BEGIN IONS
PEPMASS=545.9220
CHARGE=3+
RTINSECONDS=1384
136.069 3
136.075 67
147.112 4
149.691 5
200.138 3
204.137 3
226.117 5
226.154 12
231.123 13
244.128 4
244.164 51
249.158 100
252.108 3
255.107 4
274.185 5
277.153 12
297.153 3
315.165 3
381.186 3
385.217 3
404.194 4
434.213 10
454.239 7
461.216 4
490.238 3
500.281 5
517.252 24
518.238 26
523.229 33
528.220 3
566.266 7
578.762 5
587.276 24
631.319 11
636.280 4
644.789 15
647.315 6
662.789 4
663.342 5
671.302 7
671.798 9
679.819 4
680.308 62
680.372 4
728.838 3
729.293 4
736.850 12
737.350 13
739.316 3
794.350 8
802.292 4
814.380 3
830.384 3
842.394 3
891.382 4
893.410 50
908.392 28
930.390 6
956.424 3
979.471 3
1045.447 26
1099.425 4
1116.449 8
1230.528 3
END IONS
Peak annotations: 136.075 is Y immonium; 147.112 is y1; 226.154 is y2-H2O; 244.128 is int DK; 244.164 is y2; 249.158 is a2; 252.108 is int HN; 277.153 is b2; 315.165 is int ADK; 381.186 is int DKH; 404.194 is y3; 461.216 is y4; 518.238 is y5; 523.229 is y9^2; 528.220 is int HNM[Dioxidation]L; 578.762 is y10-NH3^2; 587.276 is y10^2; 631.319 is y6; 636.280 is y11-NH3^2; 644.789 is y11^2; 671.302 is y12-H2O^2; 671.798 is y12-NH3^2; 680.308 is y12^2; 736.850 is y13^2; 737.350 is y13^2 isotope; 794.350 is y7; 908.392 is y8; 1045.447 is y9
Hits:
1. YIADKHNM[Dioxidation]LGGC[Carbamidomethyl]PK, probability 90%
Molecular formula: C69H110N20O22S2
Theoretical neutral mass: 1634.7545 Da
Error: -6.3 ppm
From protein: Glutathione S-transferase class-mu 26 kDa isozyme (P08515)
Location: 74-87
Taxon: Schistosoma japonicum
Precursor neutral mass: 1634.744 Da

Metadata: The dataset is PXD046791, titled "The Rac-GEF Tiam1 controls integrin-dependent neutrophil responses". Species of origin: Mus musculus. Experimental condition: material: neutrophils; treatment: fMLP; bait GST-Rac1-G15A; extract: GST-Rac1-G15A pull-down, high-pH reversed-phase fractions. Digested with trypsin. Run on Orbitrap Fusion Lumos, fragmented with HCD.